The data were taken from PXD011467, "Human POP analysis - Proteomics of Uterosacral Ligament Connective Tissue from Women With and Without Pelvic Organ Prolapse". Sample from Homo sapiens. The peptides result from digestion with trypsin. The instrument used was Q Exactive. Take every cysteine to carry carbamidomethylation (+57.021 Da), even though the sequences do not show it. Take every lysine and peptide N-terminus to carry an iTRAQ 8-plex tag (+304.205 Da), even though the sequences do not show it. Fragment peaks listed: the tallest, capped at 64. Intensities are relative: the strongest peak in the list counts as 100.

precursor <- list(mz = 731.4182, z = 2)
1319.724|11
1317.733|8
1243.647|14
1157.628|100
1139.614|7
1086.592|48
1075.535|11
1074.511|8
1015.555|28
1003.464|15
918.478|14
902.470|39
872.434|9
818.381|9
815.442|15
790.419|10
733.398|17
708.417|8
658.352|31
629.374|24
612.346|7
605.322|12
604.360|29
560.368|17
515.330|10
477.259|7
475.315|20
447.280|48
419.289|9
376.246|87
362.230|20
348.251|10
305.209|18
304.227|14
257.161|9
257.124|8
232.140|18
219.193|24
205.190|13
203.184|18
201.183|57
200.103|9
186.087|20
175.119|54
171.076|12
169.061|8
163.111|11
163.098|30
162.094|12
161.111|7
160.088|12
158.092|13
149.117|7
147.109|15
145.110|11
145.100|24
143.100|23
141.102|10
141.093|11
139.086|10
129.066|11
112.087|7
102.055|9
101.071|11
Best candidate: AAISGENAGLVR
Reliability: 0.99
Alternatives: -
Mods: only the fixed ones; Molecular formula: C55[13C]7H108N19[15N]O20; Theoretical neutral mass: 1460.8254 Da; Precursor mass error: -2.4 ppm; Intensity explained: 32%; Cleavages seen: 7 of 11; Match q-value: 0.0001; Source protein: Inter-alpha-trypsin inhibitor heavy chain H1 (ITIH1, P19827); Residues: 126-137; Species: Homo sapiens; Residues the ladder does not order: G5-E6, A8-V11
Fragment annotation:
- y_1, 175.119
- y_5, 515.330
- y_6, 629.374
- y_8, 815.442
- y_9, 902.470
- y_10, 1015.555
- y_11, 1086.592
- b_1, 376.246
- b_3, 560.368
- y_1-NH3, 158.092
- y_2-NH3, 257.161
- y_6-NH3, 612.346
- a_1, 348.251
- a_2, 419.289
- imm. E, 102.055
- imm. R-NH3, 112.087
Looks chimeric with: GLEEGQAQAGQCPSLEGR [z=3] - y_2 232.140, b_2 475.315, b_3 604.360, y_6 658.352, y_7 818.381, b_6 918.478, y_9 1003.464